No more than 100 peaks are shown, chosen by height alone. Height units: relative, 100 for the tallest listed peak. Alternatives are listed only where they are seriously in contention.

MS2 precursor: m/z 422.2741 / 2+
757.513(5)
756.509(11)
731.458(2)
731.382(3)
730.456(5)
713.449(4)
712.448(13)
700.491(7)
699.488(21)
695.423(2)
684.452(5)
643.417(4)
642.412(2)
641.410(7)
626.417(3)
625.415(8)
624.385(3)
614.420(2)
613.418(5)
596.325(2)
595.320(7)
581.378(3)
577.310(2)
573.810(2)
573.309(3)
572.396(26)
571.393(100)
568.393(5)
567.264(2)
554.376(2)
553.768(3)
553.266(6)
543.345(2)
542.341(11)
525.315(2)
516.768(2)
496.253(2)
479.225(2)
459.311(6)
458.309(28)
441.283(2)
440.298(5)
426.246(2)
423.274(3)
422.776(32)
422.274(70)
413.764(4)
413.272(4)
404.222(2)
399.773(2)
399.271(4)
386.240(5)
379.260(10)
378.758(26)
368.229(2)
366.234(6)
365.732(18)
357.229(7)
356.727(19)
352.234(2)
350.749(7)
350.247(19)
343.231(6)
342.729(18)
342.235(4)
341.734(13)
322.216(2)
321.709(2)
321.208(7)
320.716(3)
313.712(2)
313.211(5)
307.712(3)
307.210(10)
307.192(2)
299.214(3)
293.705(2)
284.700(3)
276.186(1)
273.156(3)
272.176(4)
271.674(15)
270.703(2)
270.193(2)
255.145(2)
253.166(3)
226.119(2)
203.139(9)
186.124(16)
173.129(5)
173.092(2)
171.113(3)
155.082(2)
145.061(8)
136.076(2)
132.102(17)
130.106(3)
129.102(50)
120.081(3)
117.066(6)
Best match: SGKLRVAL (confidence 0.99)
Modifications: none
Chemical formula: C37H70N12O10
Calculated mass: 842.5338 Da
Mass error: -0.2 ppm
Intensity explained: 72%
Backbone bonds with an ion: 7 of 7
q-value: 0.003
Protein: T-box transcription factor TBX21 (TBX21, Q9UL17)
Location: 134-141
Protein's organism: Homo sapiens
Precursor neutral mass: 842.534 Da
Fragment assignments:
* 132.102 = y1 +L
* 203.139 = y2 +A
* 458.309 = y4 +RV
* 571.393 = y5 +L
* 699.488 = y6 +K
* 350.247 = y6^2
* 756.509 = y7 +G
* 378.758 = y7^2
* 145.061 = b2 +SG
* 273.156 = b3 +K
* 386.240 = b4 +L
* 542.341 = b5 +R
* 271.674 = b5^2
* 641.410 = b6 +V
* 321.208 = b6^2
* 712.448 = b7 +A
* 356.727 = b7^2
* 440.298 = y4-18
* 441.283 = y4-17
* 341.734 = y6-17^2
* 255.145 = b3-18
* 368.229 = b4-18
* 525.315 = b5-17
* 624.385 = b6-17
* 695.423 = b7-17
* 117.066 = a2
* 613.418 = a6
* 684.452 = a7
* 413.272 = precursor-18^2
* 413.764 = precursor-17^2
* 422.274 = precursor^2
* 171.113 = VA internal
* 186.124 = GK internal
* 270.193 = LR internal
* 272.176 = b5^2 iso1
* 321.709 = b6^2 iso1
* 342.235 = y6-17^2 iso1
* 350.749 = y6^2 iso1
* 357.229 = b7^2 iso1
* 379.260 = y7^2 iso1
* 422.776 = precursor^2 iso1
* 423.274 = precursor^2 iso2
* 459.311 = y4 iso1
* 543.345 = b5 iso1
* 572.396 = y5 iso1
* 614.420 = a6 iso1
* 642.412 = b6 iso1
* 700.491 = y6 iso1
* 713.449 = b7 iso1
* 757.513 = y7 iso1

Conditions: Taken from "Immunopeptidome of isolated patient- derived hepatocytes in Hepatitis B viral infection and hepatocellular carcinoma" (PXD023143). The sample analysed here came from Homo sapiens. Sample details: extract: HLA-I bound peptides (immunoprecipitation). The experiment did not involve protease digestion of the sample. How were the spectra acquired? On Orbitrap Fusion Lumos, using HCD.